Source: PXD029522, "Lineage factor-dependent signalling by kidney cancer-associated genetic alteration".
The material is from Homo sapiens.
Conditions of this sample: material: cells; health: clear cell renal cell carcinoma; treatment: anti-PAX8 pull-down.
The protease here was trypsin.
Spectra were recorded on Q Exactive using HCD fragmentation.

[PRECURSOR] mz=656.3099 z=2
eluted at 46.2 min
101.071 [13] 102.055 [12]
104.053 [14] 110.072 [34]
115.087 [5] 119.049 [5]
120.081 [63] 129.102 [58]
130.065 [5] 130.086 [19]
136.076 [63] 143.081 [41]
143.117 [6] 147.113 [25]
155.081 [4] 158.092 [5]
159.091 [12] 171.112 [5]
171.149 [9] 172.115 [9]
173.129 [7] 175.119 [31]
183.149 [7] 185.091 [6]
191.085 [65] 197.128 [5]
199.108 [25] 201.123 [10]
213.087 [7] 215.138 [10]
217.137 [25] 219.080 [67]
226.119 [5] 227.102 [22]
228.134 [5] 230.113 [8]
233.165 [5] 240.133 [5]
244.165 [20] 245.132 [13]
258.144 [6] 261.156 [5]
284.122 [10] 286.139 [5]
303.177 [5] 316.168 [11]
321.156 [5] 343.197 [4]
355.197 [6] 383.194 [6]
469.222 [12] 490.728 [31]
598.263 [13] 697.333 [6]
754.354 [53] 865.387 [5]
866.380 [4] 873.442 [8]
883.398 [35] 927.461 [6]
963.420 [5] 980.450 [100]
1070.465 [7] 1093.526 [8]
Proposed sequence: SMLPEGVEMYR
Chance of being right: 99%
Other contenders: none
Mods: none; Cleavages seen: 8 of 10; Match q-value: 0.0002; From protein: Nucleus accumbens-associated protein 2 (NACC2, Q96BF6); Position in protein: 457-467; Species: Homo sapiens; Observed mass: 1310.605 Da
Peak labels:
102.055 imm E
104.053 imm M
136.076 imm Y
158.092 y1-NH3
175.119 y1
191.085 a2
199.108 internal PE-CO
217.137 internal ML-CO
219.080 b2
227.102 internal PE
245.132 internal ML
284.122 internal PEG
286.139 internal EGV
321.156 y2-NH3
383.194 internal PEGV
469.222 y3
490.728 y8++
598.263 y4
697.333 y5
754.354 y6
865.387 y7-H2O
883.398 y7
963.420 y8-NH3
980.450 y8
1093.526 y9